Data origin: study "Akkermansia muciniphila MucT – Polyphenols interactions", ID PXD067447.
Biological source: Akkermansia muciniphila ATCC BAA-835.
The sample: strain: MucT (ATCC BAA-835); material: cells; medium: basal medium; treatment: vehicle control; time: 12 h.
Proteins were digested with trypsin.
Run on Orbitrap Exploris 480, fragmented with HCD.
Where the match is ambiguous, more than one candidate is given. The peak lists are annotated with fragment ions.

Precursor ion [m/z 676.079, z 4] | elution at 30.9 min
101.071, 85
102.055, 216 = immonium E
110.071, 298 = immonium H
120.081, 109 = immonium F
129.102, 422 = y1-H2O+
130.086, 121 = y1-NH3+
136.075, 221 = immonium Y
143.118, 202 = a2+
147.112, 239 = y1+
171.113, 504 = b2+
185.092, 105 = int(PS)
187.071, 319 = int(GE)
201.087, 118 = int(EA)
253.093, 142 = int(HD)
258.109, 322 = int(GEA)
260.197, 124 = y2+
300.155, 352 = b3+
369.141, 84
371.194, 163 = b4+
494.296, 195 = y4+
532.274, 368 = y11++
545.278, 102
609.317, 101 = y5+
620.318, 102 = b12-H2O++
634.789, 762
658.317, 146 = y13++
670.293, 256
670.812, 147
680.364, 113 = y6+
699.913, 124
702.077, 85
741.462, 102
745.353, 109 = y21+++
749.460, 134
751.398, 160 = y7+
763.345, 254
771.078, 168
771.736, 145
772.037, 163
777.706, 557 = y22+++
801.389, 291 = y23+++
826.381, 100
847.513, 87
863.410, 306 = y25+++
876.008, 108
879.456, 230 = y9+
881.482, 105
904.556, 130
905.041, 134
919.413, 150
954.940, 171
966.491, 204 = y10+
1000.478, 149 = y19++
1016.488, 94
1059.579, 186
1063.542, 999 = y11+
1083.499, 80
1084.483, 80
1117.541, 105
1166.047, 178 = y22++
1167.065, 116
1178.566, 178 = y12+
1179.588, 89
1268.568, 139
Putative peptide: LGEAPSFGHTIFEHDPSGAAADAYLK
Confidence: confident, 99%
Mods: none
Monoisotopic mass: 2700.2820 Da
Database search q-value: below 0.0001
Taxon: Akkermansia muciniphila